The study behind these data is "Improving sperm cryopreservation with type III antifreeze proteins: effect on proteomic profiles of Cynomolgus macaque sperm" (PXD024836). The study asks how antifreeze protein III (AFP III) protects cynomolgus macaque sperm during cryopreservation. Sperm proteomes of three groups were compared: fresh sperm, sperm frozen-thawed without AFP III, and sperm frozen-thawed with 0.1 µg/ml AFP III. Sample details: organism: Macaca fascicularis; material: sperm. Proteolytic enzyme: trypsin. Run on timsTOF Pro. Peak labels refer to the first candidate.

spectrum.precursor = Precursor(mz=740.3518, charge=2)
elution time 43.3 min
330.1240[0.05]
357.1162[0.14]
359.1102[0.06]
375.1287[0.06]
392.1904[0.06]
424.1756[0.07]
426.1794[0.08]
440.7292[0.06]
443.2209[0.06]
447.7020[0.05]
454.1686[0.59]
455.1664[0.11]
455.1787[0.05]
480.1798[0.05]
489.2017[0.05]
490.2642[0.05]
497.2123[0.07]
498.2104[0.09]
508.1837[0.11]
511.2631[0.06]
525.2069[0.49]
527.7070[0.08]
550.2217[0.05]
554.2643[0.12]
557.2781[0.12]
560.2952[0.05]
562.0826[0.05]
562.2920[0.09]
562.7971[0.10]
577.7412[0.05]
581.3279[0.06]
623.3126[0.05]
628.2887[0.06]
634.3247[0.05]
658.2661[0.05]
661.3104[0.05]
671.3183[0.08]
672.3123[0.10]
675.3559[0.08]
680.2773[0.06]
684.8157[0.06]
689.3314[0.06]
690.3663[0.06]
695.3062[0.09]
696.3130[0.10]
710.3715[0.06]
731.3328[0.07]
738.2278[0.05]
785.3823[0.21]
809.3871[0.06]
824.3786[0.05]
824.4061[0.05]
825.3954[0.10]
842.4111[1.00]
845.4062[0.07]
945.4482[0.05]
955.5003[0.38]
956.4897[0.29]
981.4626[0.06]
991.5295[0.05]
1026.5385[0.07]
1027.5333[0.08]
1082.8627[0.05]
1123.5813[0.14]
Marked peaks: 557.2781 is y4+; 672.3123 is y5+; 785.3823 is y6+; 842.4111 is y7+; 955.5003 is y8+; 1026.5385 is y9+; 1123.5813 is y10+; 562.2920 is y10++; 357.1162 is b3+; 454.1686 is b4+; 525.2069 is b5+; 695.3062 is b7+; 824.4061 is y7-H2O+; 825.3954 is y7-NH3+; 508.1837 is b5-NH3+; 497.2123 is a5+; 731.3328 is precursor-H2O++; 562.7971 is y10++ 13C; 1027.5333 is y9+ 13C
Top candidate: (-18.01)-EMNPALGIDC(+57.02)LHK
Probability: 75%
Neutral mass: 1478.689 Da